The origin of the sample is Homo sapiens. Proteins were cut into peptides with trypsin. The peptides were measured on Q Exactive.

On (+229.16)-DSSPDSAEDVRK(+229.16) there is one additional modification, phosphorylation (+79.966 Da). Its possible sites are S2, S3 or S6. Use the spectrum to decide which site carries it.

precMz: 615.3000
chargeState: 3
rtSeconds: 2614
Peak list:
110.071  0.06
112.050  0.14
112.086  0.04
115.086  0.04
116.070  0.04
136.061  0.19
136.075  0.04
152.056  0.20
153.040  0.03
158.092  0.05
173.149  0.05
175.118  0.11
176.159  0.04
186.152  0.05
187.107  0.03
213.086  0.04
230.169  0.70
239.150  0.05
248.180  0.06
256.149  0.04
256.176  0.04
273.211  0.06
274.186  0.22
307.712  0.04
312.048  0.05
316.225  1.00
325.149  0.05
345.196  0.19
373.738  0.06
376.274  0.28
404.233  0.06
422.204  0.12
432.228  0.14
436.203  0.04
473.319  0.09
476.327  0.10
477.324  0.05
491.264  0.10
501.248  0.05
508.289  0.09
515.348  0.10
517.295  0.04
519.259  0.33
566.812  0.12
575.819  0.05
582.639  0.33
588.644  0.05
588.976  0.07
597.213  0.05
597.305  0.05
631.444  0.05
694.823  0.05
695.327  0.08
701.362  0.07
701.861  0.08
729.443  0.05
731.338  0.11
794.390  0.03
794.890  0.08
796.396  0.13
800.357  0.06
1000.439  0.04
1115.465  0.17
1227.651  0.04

The modification is placed on S6, which gives (+229.16)-DSSPDS(+79.97)AEDVRK(+229.16). It is S6, and not S3, that fits b3+ at 519.259 and b5+ at 731.338. The signal assigned to b2+ at 432.228, b3+ at 519.259 and b5+ at 731.338 is compatible with S6 and not with S2.

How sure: 0.99
Annotated peaks:
mz,ion
376.274,y1+
631.444,y3+
316.225,y3++
373.738,y4++
345.196,b1+
432.228,b2+
519.259,b3+
731.338,b5+
515.348,y2-NH3+
307.712,y3-NH3++
729.443,y4-NH3+
508.289,y7-H3PO4++
1227.651,y9-H3PO4+
701.362,y11-H3PO4++
501.248,b3-H2O+
800.357,b6-H3PO4+
1000.439,b8-H3PO4+
1115.465,b9-H3PO4+
404.233,a2+
491.264,a3+
582.639,p-H3PO4+++
213.086,internal PD
256.176,internal VR
112.086,imm R-NH3
230.169,tag ion
701.861,y11-H3PO4++ isotope